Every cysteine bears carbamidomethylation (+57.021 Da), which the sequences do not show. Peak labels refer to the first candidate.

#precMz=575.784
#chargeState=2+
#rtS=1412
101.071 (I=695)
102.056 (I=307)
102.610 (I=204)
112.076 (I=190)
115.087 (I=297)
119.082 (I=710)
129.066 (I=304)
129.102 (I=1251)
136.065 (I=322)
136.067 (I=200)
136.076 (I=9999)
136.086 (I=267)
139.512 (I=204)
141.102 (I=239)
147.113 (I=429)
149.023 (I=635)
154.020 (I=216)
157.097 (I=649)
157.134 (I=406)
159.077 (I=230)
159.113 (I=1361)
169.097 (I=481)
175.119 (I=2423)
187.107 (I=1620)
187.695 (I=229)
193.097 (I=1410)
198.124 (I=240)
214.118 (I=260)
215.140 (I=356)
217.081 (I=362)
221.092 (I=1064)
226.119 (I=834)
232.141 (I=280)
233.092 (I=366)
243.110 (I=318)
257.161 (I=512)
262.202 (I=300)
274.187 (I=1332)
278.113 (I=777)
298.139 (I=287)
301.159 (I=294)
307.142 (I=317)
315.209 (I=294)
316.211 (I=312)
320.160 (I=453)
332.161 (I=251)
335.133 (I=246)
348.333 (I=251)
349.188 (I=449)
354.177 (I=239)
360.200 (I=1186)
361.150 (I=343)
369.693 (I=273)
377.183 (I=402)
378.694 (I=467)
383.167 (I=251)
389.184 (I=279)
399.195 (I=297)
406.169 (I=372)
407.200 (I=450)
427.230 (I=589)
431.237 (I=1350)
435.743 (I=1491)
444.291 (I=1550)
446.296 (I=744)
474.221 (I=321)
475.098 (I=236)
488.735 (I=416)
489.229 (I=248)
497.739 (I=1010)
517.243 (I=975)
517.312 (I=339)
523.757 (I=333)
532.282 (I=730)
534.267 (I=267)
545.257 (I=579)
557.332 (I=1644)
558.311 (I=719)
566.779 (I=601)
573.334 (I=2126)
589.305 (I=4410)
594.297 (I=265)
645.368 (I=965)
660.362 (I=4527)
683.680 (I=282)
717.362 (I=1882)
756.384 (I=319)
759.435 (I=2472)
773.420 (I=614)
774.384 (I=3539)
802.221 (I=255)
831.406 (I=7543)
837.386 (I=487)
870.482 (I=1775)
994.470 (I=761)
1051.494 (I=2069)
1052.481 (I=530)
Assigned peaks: 101.071 [int. GA-28], 129.066 [int. GA], 129.102 [a2], 136.076 [immonium Y], 157.097 [b2], 159.077 [int. GT], 175.119 [y1], 193.097 [int. GY-28], 221.092 [int. GY], 232.141 [y2], 243.110 [int. GGGA], 278.113 [int. GYG], 320.160 [b3], 335.133 [int. GYGG], 349.188 [a4], 360.200 [y4], 377.183 [b4], 378.694 [y10-18^2+], 407.200 [y11-18^2+], 431.237 [y5], 488.735 [y12-18^2+], 489.229 [y12-17^2+], 497.739 [y12^2+], 517.243 [y13-18^2+], 532.282 [y6], 566.779 [prec-18^2+], 589.305 [y7], 717.362 [y9], 774.384 [y10], 831.406 [y11], 994.470 [y12], 1051.494 [y13]
Leading candidate: VGYGGGAGTAGAGR, 0.99
Elemental formula: C47H75N17O17
Monoisotopic mass: 1149.5527 Da
Share of listed intensity explained: 55%
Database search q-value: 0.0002
Measured neutral mass: 1149.553 Da

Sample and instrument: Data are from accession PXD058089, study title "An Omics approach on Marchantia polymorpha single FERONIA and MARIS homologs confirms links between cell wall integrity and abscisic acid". Origin (species): Marchantia polymorpha. Digestion protease: trypsin. Note that the data were acquired on Q Exactive Plus with HCD fragmentation.